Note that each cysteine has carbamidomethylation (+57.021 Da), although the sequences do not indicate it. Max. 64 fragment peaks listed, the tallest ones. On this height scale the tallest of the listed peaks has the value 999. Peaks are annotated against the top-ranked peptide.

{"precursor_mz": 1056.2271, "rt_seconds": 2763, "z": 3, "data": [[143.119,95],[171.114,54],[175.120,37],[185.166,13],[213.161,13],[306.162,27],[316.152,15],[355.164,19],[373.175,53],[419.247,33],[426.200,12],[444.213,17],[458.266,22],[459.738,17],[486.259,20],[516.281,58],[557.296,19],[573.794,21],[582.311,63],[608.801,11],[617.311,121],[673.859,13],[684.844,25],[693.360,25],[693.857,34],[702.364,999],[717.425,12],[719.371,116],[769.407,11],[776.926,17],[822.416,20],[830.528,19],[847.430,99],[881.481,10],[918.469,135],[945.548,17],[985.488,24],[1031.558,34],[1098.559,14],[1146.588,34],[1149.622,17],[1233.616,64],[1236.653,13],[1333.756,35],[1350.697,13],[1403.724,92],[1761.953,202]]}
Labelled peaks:
  143.119 int GI-CO
  171.114 int GI
  175.120 y(1)
  185.166 int VI-CO
  213.161 int VI
  306.162 y(2)
  316.152 int ISD
  373.175 int GISD
  419.247 y(3)
  459.738 y(7)(2+)
  516.281 y(8)(2+)
  573.794 y(9)(2+)
  582.311 y(4)
  608.801 y(10)-NH3(2+)
  617.311 y(10)(2+)
  673.859 y(11)(2+)
  693.360 y(12)-H2O(2+)
  693.857 y(12)-NH3(2+)
  702.364 y(12)(2+)
  719.371 y(5)
  822.416 y(14)-NH3(2+)
  847.430 y(6)
  918.469 y(7)
  1031.558 y(8)
  1146.588 y(9)
  1233.616 y(10)
  1403.724 y(12)
Ranked matches:
* (ac)-EDIIQLKPDVVITEKGISDLAQHYLMR (highly likely)
Calculated monoisotopic mass: 3165.6744 Da | Intensity explained: 81% | Bonds covered: 12 of 26 | From protein: T-complex protein 1 subunit gamma (CCT3, P49368) | Protein positions: 280-306 | Organism: Homo sapiens | Neutral mass: 3165.659 Da

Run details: Organism of origin: Homo sapiens. Fragmentation | HCD.